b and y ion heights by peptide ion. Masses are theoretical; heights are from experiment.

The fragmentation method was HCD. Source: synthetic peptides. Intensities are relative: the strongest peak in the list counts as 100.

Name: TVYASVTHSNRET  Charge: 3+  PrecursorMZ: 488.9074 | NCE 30
120.07 | 23 [y1]
201.12 | 38 [b2]
364.19 | 5 [b3]
372.18 | 11 [y6(2+)]
422.70 | 12 [y7(2+)]
472.23 | 10 [y8(2+)]
515.75 | 34 [y9(2+)]
519.25 | 7 [y4]
551.27 | 38 [y10(2+)]
606.28 | 17 [y5]
632.80 | 100 [y11(2+)]
682.33 | 5 [y12(2+)]
743.34 | 24 [y6]
844.39 | 34 [y7]
943.46 | 5 [y8]
1030.49 | 13 [y9]

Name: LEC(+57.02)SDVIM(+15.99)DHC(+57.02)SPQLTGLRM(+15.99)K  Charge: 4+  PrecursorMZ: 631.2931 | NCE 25
243.13 | 35 [b2]
361.20 | 3 [y6(2+)]
403.16 | 5 [b3]
530.30 | 3 [y9(2+)]
569.27 | 3 [y14(3+)]
606.96 | 7 [y15(3+)]
620.35 | 4 [y5]
639.98 | 5 [y16(3+)]
653.83 | 3 [y11(2+)]
678.33 | 9 [y17(3+)]
707.34 | 30 [y18(3+)]
721.40 | 7 [y6]
722.36 | 1 [y12(2+)]
760.68 | 100 [y19(3+)]
779.88 | 3 [y13(2+)]
803.69 | 14 [y20(3+)]
834.49 | 3 [y7]
853.39 | 5 [y14(2+)]
909.94 | 7 [y15(2+)]
959.47 | 3 [y16(2+)]
1016.98 | 3 [y17(2+)]
1060.50 | 3 [y18(2+)]

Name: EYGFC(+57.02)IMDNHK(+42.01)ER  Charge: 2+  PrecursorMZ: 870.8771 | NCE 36
175.12 | 28 [y1]
293.11 | 8 [b2]
304.16 | 11 [y2]
350.13 | 19 [b3]
474.27 | 25 [y3]
611.33 | 10 [y4]
725.37 | 88 [y5]
840.40 | 39 [y6]
971.44 | 100 [y7]
1084.52 | 50 [y8]
1244.55 | 48 [y9]
1448.64 | 26 [y11]